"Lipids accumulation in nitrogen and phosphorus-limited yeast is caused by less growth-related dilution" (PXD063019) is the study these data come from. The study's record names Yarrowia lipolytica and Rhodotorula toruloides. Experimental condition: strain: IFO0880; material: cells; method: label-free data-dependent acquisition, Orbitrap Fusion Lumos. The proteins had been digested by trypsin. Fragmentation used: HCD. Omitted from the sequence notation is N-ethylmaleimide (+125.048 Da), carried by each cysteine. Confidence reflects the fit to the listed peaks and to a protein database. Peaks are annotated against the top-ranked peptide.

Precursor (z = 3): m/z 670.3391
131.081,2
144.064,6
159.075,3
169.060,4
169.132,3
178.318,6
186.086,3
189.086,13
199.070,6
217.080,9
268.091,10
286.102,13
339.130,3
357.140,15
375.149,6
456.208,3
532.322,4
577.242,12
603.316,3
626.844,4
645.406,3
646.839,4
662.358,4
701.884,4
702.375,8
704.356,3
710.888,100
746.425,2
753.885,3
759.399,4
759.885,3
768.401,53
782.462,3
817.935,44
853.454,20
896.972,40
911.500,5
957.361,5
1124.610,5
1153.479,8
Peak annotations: [(131.081, "internal SA-CO"), (159.075, "internal SA"), (189.086, "a2"), (199.070, "b2-H2O"), (217.080, "b2"), (286.102, "b3-H2O"), (357.140, "b4-H2O"), (375.149, "b4"), (456.208, "b5-H2O"), (532.322, "y4"), (626.844, "y10++"), (645.406, "y5"), (662.358, "y11++"), (701.884, "y12-H2O++"), (702.375, "y12-NH3++"), (710.888, "y12++"), (759.399, "y13-H2O++"), (759.885, "y13-NH3++"), (768.401, "y13++"), (782.462, "y6"), (817.935, "y14++"), (853.454, "y15++"), (896.972, "y16++"), (911.500, "y7"), (1124.610, "y9")]
Candidate peptides: {"DTSAVDPAQNVEHLTQRK": "almost certain, 99%"}
Mods: none; Formula: C83H137N27O31; Bonds covered: 12 of 17; Observed mass: 2007.995 Da